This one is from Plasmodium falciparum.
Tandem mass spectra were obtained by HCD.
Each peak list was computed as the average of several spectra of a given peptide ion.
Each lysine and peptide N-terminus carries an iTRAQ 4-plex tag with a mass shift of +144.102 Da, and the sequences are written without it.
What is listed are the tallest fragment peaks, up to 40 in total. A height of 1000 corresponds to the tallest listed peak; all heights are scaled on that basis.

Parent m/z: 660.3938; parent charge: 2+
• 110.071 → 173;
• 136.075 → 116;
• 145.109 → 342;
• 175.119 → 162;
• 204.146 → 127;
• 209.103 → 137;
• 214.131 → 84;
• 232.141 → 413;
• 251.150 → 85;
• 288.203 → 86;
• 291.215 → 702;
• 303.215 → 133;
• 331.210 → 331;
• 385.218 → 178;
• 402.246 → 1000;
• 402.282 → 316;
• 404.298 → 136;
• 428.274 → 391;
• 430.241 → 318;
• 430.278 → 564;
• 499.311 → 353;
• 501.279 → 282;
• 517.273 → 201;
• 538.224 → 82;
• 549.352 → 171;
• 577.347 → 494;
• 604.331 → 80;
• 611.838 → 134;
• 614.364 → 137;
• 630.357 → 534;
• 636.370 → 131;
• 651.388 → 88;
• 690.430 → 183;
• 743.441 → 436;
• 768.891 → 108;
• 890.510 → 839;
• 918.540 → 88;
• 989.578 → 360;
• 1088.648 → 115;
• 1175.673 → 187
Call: SVVFILDNIR, probability 99%
Modifications: only the fixed ones | Formula: C58[13C]3H102N15[15N]O16 | Monoisotopic mass: 1318.7731 Da | Intensity explained: 66% | Residues the ladder does not order: none
Ions assigned: 175.119 = y1, 288.203 = y2, 402.246 = y3, 517.273 = y4, 630.357 = y5, 743.441 = y6, 890.510 = y7, 989.578 = y8, 1088.648 = y9, 232.141 = b1, 331.210 = b2, 430.278 = b3, 577.347 = b4, 690.430 = b5, 918.540 = b7, 385.218 = y3-NH3, 204.146 = a1, 303.215 = a2, 402.282 = a3, 549.352 = a4, 651.388 = p-H2O 2+, 145.109 = intact tag